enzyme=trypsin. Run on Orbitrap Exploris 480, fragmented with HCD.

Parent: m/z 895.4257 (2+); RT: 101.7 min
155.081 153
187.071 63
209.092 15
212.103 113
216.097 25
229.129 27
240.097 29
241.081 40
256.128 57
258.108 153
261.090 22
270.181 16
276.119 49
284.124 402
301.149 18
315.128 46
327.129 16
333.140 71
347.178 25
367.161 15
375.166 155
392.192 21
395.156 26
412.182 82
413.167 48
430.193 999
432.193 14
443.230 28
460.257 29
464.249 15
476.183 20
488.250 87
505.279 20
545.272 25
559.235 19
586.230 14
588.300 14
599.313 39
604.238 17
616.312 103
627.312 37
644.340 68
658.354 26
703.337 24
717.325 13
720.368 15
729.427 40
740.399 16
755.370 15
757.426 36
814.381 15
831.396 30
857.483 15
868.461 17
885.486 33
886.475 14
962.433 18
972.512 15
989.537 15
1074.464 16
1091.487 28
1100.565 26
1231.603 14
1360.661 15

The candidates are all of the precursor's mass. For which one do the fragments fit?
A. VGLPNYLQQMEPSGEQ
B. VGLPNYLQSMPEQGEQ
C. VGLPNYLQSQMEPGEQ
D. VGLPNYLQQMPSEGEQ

Result: C, VGLPNYLQSQMEPGEQ.

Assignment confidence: high
Annotation:
int(PG)	155.081
int(GE)	187.071
int(PN)	212.103
int(QS)	216.097
y2-H2O	258.108
int(ME)	261.090
b3	270.181
y2	276.119
int(EPG)	284.124
y3-H2O	315.128
y3	333.140
int(PNY)	375.166
y4-H2O	412.182
y4-NH3	413.167
y4	430.193
b5-NH3	464.249
int(SQME)	476.183
int(LPNY)	488.250
y5	559.235
int(PNYLQ)	616.312
b6-NH3	627.312
b6	644.340
int(PNYLQS)	703.337
a7	729.427
b7-NH3	740.399
b7	757.426
a8	857.483
b8-NH3	868.461
b8	885.486
b9	972.512
b10	1100.565
b11	1231.603
b12	1360.661